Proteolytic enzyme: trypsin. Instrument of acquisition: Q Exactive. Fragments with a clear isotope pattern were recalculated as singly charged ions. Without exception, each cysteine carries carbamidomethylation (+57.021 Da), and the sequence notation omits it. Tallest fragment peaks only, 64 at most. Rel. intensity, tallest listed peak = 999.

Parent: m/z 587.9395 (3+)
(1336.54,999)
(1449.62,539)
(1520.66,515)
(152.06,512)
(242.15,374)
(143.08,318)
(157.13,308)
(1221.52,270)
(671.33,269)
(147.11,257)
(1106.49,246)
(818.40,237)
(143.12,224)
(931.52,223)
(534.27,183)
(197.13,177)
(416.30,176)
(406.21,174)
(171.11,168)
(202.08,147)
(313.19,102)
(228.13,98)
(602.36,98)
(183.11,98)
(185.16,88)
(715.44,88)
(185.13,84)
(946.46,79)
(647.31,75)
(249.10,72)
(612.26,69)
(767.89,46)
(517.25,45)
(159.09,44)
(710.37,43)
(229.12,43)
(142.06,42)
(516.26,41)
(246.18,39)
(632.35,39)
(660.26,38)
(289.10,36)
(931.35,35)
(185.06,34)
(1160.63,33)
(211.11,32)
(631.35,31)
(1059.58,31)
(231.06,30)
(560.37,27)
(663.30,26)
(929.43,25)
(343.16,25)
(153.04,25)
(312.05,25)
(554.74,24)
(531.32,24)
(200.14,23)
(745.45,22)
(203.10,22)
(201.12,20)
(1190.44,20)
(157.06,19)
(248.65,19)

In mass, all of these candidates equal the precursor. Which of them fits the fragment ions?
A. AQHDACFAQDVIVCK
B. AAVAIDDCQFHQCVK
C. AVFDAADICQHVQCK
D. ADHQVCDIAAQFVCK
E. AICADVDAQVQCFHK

B = AAVAIDDCQFHQCVK. Matched ions (b and y): 2 for A, 15 for B, 4 for C, 2 for D and 4 for E.

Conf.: 0.99
What each peak is: 143.08 [b2], 143.12 [int AV-CO], 147.11 [y1], 157.13 [int AI-CO], 171.11 [int AV], 185.13 [int AI], 201.12 [int ID-CO], 229.12 [int ID], 231.06 [int DD], 242.15 [b3], 246.18 [y2], 289.10 [int CQ], 313.19 [b4], 406.21 [y3], 516.26 [y4-H2O], 517.25 [y4-NH3], 534.27 [y4], 660.26 [y10-NH3^2+], 671.33 [y5], 818.40 [y6], 929.43 [y7-NH3], 946.46 [y7], 1106.49 [y8], 1221.52 [y9], 1336.54 [y10], 1449.62 [y11], 1520.66 [y12]